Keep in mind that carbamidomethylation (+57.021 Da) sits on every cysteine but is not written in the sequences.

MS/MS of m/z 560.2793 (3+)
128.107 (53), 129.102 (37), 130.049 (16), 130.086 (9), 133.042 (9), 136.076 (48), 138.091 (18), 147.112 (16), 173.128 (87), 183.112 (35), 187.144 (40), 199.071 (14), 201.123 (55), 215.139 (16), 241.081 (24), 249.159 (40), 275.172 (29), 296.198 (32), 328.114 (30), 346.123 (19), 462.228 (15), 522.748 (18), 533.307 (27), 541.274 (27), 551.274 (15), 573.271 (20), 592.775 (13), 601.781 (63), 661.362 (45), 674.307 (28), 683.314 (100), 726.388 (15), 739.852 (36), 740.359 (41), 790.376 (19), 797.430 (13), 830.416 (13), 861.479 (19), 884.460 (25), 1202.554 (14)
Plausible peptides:
* VTLYGTCSAGKHEGAK (confident)
PTMs: only the fixed ones
Formula: C71H115N21O24S
Theoretical neutral mass: 1677.8145 Da
Precursor error: +1.0 ppm
Cleavages seen: 12 of 15
Matched peaks: 129.102 = y1-H2O, 130.086 = y1-NH3, 133.042 = C(cam) immonium, 136.076 = Y immonium, 138.091 = y3^2, 147.112 = y1, 173.128 = a2, 183.112 = b2-H2O, 187.144 = internal-TL-CO, 201.123 = b2, 215.139 = internal-TL, 275.172 = y3, 296.198 = b3-H2O, 522.748 = y10^2, 541.274 = y5, 573.271 = y11^2, 592.775 = y12-H2O^2, 601.781 = y12^2, 674.307 = y13-H2O^2, 683.314 = y13^2, 726.388 = y7, 739.852 = y14^2, 740.359 = y14^2 iso1, 790.376 = y15^2, 797.430 = y8, 884.460 = y9, 1202.554 = y12

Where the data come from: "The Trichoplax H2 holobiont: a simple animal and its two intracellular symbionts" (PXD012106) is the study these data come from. The sample comes from Trichoplax sp. H2. Sample details: material: whole animals. Peptides were generated by digestion with trypsin. Precursors were fragmented using HCD; instrument: Q Exactive.